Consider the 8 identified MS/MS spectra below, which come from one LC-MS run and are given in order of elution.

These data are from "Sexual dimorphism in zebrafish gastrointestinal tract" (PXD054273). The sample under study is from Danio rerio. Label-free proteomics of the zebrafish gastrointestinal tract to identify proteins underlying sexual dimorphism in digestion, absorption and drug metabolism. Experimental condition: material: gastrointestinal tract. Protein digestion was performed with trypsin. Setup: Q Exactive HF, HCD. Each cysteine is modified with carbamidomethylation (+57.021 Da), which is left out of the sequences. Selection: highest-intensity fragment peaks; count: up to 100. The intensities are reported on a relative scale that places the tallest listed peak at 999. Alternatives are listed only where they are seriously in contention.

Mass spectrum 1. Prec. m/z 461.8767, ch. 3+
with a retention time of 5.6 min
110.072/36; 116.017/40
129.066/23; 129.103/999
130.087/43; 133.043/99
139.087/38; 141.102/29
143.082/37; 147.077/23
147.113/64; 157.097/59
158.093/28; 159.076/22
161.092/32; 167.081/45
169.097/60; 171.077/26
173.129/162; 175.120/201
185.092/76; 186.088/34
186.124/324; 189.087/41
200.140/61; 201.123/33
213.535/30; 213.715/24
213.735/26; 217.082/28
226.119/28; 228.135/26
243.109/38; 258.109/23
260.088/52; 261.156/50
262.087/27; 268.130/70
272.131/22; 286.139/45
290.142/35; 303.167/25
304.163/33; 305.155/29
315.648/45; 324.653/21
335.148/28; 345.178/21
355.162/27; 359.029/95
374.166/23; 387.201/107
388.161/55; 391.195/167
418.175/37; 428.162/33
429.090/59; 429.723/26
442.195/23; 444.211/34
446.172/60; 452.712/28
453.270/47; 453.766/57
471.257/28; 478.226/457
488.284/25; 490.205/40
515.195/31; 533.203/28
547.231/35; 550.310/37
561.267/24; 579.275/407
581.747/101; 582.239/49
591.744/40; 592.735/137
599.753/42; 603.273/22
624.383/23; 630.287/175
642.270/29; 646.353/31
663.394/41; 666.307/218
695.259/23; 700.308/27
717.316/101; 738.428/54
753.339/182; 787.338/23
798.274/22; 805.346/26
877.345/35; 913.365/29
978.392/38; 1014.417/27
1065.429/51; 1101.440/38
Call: GKPSTCSSTSSER
Match confidence: high
Monoisotopic mass: 1382.6096 Da
Matched intensity: 39%
From protein: Disintegrin and metalloproteinase domain-containing protein 10 (adam10a, A0A1D5NT24)
Measured neutral mass: 1382.608 Da
Order not shown by the fragments: G1-K2
Fragment assignments: 133.043 [imm. C(cam)]; 158.093 [y1-NH3]; 169.097 [b2-NH3]; 175.120 [y1]; 186.124 [b2]; 268.130 [internal-PST-H2O]; 286.139 [internal-PST]; 290.142 [y5++]; 304.163 [y2]; 324.653 [y6-H2O++]; 374.166 [y3-NH3]; 391.195 [y3]; 446.172 [internal-PSTC]; 471.257 [b5]; 478.226 [y4]; 533.203 [internal-PSTCS]; 561.267 [y5-H2O]; 579.275 [y5]; 599.753 [y11++]; 666.307 [y6]; 700.308 [b7-H2O]; 753.339 [y7]; 787.338 [b8-H2O]; 805.346 [b8]; 913.365 [y8]; 1014.417 [y9]; 1101.440 [y10]

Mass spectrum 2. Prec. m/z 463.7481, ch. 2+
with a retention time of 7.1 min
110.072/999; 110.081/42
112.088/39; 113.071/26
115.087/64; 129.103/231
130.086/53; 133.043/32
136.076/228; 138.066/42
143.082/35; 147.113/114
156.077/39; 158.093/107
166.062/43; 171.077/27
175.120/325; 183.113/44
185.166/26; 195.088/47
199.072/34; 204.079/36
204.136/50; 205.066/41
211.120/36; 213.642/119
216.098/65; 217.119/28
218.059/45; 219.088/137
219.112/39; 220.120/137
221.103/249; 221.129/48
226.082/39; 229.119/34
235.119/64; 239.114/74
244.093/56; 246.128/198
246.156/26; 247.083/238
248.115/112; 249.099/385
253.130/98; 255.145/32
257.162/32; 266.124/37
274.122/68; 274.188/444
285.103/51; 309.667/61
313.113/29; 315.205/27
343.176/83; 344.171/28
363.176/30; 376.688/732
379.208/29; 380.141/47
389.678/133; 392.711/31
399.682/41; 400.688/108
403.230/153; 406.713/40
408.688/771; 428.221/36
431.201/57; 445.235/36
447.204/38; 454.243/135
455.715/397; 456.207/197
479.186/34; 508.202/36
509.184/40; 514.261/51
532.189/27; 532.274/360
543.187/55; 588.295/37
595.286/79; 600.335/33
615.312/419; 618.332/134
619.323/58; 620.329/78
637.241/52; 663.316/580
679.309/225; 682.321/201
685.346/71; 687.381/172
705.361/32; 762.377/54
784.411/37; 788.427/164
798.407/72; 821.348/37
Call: AAVHQLCK
Match confidence: fairly high
Monoisotopic mass: 925.4804 Da
Matched intensity: 15%
From protein: Dihydropteridine reductase (qdpra, A7YT77)
Measured neutral mass: 925.482 Da
Order not shown by the fragments: Q5-C7
Fragment assignments: 110.072 [imm. H]; 115.087 [a2]; 129.103 [y1-H2O]; 130.086 [y1-NH3]; 133.043 [imm. C(cam)]; 143.082 [b2]; 147.113 [y1]; 343.176 [y5++]; 379.208 [b4]; 392.711 [y6++]; 685.346 [y5]; 762.377 [b7-H2O]; 784.411 [y6]

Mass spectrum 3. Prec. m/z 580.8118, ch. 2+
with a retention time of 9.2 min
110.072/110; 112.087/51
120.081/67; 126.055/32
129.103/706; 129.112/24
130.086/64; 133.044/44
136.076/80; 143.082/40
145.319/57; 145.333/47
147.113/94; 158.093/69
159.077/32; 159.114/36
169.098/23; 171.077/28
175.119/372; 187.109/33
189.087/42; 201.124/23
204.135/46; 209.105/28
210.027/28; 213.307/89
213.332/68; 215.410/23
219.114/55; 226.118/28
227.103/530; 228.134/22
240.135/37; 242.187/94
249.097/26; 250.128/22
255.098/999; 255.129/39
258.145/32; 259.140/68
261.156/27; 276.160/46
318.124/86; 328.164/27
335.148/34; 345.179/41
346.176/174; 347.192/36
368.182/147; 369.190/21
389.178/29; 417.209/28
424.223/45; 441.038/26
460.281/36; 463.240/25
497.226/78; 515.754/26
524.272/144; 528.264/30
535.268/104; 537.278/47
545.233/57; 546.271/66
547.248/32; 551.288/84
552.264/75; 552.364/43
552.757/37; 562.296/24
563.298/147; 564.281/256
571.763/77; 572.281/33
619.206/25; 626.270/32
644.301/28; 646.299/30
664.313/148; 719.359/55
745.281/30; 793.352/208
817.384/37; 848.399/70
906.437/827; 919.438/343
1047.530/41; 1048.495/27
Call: LKAEGSDLAEK
Match confidence: fairly high
Monoisotopic mass: 1159.6085 Da
Matched intensity: 21%
From protein: Dolichyl-diphosphooligosaccharide--protein glycosyltransferase subunit 1 (rpn1, Q8AYB9)
Measured neutral mass: 1159.609 Da
Order not shown by the fragments: G5-D7
Fragment assignments: 129.103 [y1-H2O]; 130.086 [y1-NH3]; 147.113 [y1]; 242.187 [b2]; 258.145 [y2-H2O]; 276.160 [y2]; 347.192 [y3]; 460.281 [y4]; 515.754 [y10-NH3++]; 524.272 [y10++]; 719.359 [y7]; 848.399 [y8]; 919.438 [y9]; 1047.530 [y10]

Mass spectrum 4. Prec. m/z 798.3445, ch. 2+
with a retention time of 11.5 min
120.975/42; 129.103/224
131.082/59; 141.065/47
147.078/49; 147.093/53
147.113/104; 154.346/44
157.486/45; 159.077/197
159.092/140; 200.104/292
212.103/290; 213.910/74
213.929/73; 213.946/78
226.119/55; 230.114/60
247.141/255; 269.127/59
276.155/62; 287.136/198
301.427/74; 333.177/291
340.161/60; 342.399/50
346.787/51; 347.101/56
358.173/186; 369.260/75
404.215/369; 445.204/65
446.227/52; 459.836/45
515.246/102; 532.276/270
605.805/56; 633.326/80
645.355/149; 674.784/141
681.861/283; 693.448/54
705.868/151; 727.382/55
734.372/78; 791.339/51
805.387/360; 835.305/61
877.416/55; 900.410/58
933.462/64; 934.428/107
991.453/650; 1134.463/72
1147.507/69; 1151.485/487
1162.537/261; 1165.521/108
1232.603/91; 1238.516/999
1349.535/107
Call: ASAQSCGECIQAGEK
Match confidence: high
Monoisotopic mass: 1594.6716 Da
Matched intensity: 68%
From protein: Integrin beta (itgb1b, Q3YAA0)
Measured neutral mass: 1594.674 Da
Order not shown by the fragments: A1-S2
Fragment assignments: 129.103 [y1-H2O]; 131.082 [a2]; 141.065 [b2-H2O]; 147.113 [y1]; 159.077 [b2]; 200.104 [internal-AQ]; 212.103 [b3-H2O]; 230.114 [b3]; 269.127 [internal-SAQ-H2O]; 276.155 [y2]; 287.136 [internal-SAQ]; 333.177 [y3]; 340.161 [b4-H2O]; 347.101 [internal-CGE]; 358.173 [b4]; 404.215 [y4]; 445.204 [b5]; 515.246 [y5-NH3]; 532.276 [y5]; 645.355 [y6]; 674.784 [y12-H2O++]; 805.387 [y7]; 934.428 [y8]; 991.453 [y9]; 1134.463 [y10-NH3]; 1151.485 [y10]; 1238.516 [y11]; 1349.535 [y12-NH3]

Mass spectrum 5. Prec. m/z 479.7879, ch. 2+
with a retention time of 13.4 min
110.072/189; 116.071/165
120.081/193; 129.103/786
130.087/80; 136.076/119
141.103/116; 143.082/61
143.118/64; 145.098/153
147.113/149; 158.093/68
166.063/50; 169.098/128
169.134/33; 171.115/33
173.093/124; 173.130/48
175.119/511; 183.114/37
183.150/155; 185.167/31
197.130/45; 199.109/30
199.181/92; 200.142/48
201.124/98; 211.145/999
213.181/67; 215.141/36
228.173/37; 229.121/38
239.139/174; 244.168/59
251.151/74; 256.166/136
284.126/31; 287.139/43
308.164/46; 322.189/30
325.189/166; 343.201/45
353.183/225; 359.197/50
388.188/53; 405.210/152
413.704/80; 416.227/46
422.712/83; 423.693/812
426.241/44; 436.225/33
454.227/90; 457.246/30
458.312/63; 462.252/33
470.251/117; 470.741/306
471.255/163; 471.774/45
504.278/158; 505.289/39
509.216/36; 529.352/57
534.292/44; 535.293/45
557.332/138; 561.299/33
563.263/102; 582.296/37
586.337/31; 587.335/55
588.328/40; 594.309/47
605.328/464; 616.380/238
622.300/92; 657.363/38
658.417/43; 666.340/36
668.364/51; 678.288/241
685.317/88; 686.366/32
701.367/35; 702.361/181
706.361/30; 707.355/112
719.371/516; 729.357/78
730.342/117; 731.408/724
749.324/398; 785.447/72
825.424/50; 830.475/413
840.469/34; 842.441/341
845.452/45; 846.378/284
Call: KVDSAGLLR
Match confidence: high
Monoisotopic mass: 957.5607 Da
Matched intensity: 24%
From protein: Endoplasmic reticulum resident protein 27 isoform X1 (erp27, A0AC58JSX4)
Measured neutral mass: 957.561 Da
Order not shown by the fragments: G6-L8
Fragment assignments: 158.093 [y1-NH3]; 175.119 [y1]; 211.145 [b2-NH3]; 228.173 [b2]; 325.189 [b3-H2O]; 343.201 [b3]; 458.312 [y4]; 529.352 [y5]; 616.380 [y6]; 731.408 [y7]; 830.475 [y8]
Likely also present: IPADCIDR (2+, m/z 480.23): 563.263 [y4]; 678.288 [y5]; 749.324 [y6]; 846.378 [y7]

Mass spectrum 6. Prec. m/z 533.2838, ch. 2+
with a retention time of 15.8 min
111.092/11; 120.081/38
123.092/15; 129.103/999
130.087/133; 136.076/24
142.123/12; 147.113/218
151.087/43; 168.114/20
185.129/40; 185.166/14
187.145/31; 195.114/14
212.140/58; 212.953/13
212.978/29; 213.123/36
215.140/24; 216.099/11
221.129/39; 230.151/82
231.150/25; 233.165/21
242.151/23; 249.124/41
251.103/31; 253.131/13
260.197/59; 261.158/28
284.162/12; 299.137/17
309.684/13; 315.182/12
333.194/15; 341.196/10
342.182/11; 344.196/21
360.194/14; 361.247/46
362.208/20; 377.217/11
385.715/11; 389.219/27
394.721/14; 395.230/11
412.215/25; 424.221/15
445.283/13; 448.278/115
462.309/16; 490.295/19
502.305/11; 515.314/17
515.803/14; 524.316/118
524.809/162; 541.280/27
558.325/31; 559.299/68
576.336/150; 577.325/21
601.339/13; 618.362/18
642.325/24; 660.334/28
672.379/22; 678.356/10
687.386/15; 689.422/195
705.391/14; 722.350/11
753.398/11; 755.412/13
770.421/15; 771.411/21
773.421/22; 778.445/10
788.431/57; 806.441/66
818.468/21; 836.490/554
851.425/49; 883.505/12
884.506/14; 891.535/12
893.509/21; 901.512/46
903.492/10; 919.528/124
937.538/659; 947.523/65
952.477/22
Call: LTGQELYNK
Match confidence: fairly high
Monoisotopic mass: 1064.5502 Da
Matched intensity: 29%
From protein: Apolipoprotein B-100 (apoba, A0A8N7T7N7)
Measured neutral mass: 1064.553 Da
Order not shown by the fragments: G3-L6
Fragment assignments: 129.103 [y1-H2O]; 130.087 [y1-NH3]; 136.076 [imm. Y]; 147.113 [y1]; 187.145 [a2]; 215.140 [b2]; 261.158 [y2]; 424.221 [y3]; 851.425 [y7]; 952.477 [y8]

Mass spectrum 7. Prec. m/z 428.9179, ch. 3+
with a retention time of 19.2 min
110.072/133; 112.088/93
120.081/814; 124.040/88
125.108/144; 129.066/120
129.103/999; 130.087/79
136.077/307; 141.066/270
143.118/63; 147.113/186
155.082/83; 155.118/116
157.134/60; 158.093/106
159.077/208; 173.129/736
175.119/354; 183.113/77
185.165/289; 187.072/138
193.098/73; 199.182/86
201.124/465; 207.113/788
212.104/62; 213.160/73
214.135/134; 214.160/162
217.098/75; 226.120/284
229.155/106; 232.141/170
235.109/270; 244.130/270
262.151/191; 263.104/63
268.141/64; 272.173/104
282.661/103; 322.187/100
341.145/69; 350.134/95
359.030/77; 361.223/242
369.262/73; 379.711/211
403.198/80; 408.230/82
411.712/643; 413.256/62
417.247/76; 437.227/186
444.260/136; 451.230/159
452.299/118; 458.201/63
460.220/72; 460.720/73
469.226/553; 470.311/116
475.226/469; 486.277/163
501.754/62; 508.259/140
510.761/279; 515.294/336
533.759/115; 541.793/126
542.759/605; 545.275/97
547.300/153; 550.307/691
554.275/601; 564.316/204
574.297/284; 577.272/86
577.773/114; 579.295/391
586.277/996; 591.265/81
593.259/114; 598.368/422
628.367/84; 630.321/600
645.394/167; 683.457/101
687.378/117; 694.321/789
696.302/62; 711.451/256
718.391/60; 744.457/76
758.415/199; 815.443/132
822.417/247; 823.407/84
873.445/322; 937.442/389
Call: RIVTQLVNEGR
Match confidence: fairly high
Monoisotopic mass: 1283.7310 Da
Matched intensity: 14%
From protein: Alpha-mannosidase (man2b1, A0A8M2BH83)
Measured neutral mass: 1283.732 Da
Order not shown by the fragments: R1-V3, N8-E9
Fragment assignments: 112.088 [imm. R-NH3]; 158.093 [y1-NH3]; 175.119 [y1]; 232.141 [y2]; 369.262 [b3]; 408.230 [y7++]; 452.299 [b4-H2O]; 458.201 [y4-NH3]; 470.311 [b4]; 475.226 [y4]; 547.300 [b10-NH3++]; 574.297 [y5]; 598.368 [b5]; 683.457 [a6]; 687.378 [y6]; 711.451 [b6]; 815.443 [y7]
Likely also present: LSFDKDAM(+15.99)VSR (3+, m/z 428.88): 201.124 [b2]; 262.151 [y2]; 361.223 [y3]; 508.259 [y4]; 579.295 [y5]; 694.321 [y6]; 822.417 [y7]; 937.442 [y8]

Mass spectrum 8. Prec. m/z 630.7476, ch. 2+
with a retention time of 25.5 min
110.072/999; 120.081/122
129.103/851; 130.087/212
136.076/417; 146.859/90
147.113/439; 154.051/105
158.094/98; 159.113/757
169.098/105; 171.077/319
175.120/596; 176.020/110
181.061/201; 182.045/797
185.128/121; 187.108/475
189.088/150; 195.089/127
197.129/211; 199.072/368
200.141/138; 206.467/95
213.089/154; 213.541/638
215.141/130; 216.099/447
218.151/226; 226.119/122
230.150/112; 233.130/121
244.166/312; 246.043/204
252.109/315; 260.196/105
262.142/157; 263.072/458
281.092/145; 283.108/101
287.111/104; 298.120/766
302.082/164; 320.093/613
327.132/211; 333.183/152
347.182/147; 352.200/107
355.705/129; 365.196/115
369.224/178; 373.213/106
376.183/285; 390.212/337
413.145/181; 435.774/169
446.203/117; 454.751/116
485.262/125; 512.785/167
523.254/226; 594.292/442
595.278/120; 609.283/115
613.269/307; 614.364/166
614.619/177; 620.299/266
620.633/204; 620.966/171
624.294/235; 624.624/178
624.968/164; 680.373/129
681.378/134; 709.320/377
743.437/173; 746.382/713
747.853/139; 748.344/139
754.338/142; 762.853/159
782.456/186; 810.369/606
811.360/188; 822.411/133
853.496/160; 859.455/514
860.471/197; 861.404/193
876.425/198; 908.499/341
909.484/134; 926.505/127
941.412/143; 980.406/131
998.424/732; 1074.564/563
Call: DM(+15.99)GMTDAFNDK
Match confidence: high
Monoisotopic mass: 1259.4798 Da
Matched intensity: 24%
From protein: Alpha-1-antitrypsin precursor (serpina1, Q5SPJ4)
Measured neutral mass: 1259.481 Da
Order not shown by the fragments: D1-M2
Fragment assignments: 120.081 [imm. F]; 129.103 [y1-H2O]; 130.087 [y1-NH3]; 147.113 [y1]; 199.072 [b2-CH4SO]; 262.142 [y2]; 263.072 [b2]; 302.082 [b3-H2O]; 320.093 [b3]; 376.183 [y3]; 523.254 [y4]; 594.292 [y5]; 709.320 [y6]; 810.369 [y7]; 941.412 [y8]; 998.424 [y9]